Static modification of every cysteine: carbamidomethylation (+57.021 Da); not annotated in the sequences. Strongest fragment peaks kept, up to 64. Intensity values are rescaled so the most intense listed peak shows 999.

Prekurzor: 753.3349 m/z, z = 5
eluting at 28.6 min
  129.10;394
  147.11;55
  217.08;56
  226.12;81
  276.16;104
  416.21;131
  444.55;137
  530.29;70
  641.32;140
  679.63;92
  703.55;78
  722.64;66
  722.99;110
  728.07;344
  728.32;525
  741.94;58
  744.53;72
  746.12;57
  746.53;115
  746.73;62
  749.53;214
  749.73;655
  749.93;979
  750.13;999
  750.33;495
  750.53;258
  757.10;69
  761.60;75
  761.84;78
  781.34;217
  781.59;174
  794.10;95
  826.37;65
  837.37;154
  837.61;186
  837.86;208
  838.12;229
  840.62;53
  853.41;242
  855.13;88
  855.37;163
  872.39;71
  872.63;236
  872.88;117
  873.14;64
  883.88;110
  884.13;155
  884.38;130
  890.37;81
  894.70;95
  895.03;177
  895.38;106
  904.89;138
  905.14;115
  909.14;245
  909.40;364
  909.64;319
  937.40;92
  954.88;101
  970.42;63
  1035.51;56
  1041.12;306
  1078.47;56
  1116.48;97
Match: KTDAPQPDVKEEEEEKEEEKDKGDEEEEGEEK picked at isotope +1
Confidence: fairly confident
Modified residues: none | Monoisotopic mass: 3760.6447 Da | Intensity explained: 46% | Protein match: Calnexin (CANX, P27824) | Protein positions: 516-547 | Protein's organism: Homo sapiens | Order not shown by the fragments: K1-A4, P5-Q6, P7-D8, K16-E17, E18-E30
Marked peaks: 129.10 is y1-H2O | 147.11 is y1 | 276.16 is y2 | 416.21 is b4 | 641.32 is b6 | 679.63 is y17+++ | 722.64 is y18+++ | 749.53 is precursor-H2O^5 | 749.73 is precursor-NH3^5 | 749.93 is precursor-NH3^5 iso1 | 750.13 is precursor-NH3^5 iso2 | 750.33 is precursor-NH3^5 iso3 | 853.41 is b8 | 890.37 is y15++ | 894.70 is y22+++ | 895.03 is y22+++ iso1 | 937.40 is y23+++ | 970.42 is y24+++ | 1041.12 is y26+++

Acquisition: Biological source: Homo sapiens. Peptides were generated by digestion with trypsin. Fragmentation = HCD.